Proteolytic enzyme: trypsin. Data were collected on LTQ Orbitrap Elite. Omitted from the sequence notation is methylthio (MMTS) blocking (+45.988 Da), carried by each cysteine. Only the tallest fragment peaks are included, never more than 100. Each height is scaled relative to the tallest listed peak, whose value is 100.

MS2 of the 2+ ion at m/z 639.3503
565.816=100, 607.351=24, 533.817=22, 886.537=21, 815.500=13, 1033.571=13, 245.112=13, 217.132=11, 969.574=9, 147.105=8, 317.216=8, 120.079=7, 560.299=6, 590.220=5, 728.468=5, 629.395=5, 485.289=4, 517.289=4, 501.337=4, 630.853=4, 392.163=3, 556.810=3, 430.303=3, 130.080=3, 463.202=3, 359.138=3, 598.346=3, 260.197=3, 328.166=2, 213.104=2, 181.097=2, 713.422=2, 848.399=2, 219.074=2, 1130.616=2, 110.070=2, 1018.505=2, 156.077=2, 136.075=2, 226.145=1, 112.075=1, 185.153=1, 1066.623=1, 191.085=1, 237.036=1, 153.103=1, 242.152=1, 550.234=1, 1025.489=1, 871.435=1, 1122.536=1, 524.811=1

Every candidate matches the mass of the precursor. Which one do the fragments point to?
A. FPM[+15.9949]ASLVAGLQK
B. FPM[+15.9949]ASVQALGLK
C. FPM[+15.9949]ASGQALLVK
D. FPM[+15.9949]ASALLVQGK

B, sequence FPM[+15.9949]ASVQALGLK. How many b and y ions match? 10 for A, 17 for B, 10 for C and 10 for D.

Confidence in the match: 0.99
Peak annotations: 120.079 (Imm-F), 217.132 (a2), 242.152 (internal-ALG), 260.197 (y2), 317.216 (y3), 328.166 (b3-64), 392.163 (b3), 430.303 (y4), 463.202 (b4), 485.289 (y10-64(2+)), 501.337 (y5), 517.289 (y10(2+)), 533.817 (y11-64(2+)), 550.234 (b5), 556.810 (y11-18(2+)), 565.816 (y11(2+)), 607.351 (precursor-64(2+)), 629.395 (y6), 728.468 (y7), 815.500 (y8), 848.399 (b8), 886.537 (y9), 969.574 (y10-64), 1018.505 (b10), 1033.571 (y10), 1066.623 (y11-64), 1130.616 (y11)